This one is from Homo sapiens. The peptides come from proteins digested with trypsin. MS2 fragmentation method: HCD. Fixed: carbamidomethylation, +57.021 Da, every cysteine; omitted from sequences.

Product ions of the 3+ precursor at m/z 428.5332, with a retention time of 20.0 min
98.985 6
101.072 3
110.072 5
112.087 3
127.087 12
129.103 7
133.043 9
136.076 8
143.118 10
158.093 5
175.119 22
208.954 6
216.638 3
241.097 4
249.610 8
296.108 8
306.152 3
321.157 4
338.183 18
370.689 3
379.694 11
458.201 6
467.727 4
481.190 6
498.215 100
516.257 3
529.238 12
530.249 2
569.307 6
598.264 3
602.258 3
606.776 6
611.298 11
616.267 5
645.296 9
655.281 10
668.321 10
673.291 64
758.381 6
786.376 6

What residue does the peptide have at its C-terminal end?
R = arginine.

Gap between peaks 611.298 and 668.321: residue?
The gap equals 57.023 and corresponds to glycine (G), which has a residue mass of 57.021.

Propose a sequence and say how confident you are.
AGREDSGICYR
Confidence in the match: very high, 99%

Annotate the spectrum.
| m/z | ion |
|---|---|
| 175.119 | y1 |
| 338.183 | y2 |
| 498.215 | y3 |
| 249.610 | y3++ |
| 611.298 | y4 |
| 306.152 | y4++ |
| 668.321 | y5 |
| 606.776 | y10++ |
| 529.238 | b5 |
| 616.267 | b6 |
| 673.291 | b7 |
| 786.376 | b8 |
| 158.093 | y1-NH3 |
| 321.157 | y2-NH3 |
| 481.190 | y3-NH3 |
| 241.097 | y3-NH3++ |
| 598.264 | b6-H2O |
| 655.281 | b7-H2O |
| 101.072 | a2 |
| 645.296 | a7 |
| 758.381 | a8 |
| 458.201 | int(GRED) |
| 112.087 | Imm-R-NH3 |
| 133.043 | Imm-C(cam) |
| 136.076 | Imm-Y |

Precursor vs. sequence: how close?
Calculated m/z: 428.5314; error: +4.2 ppm.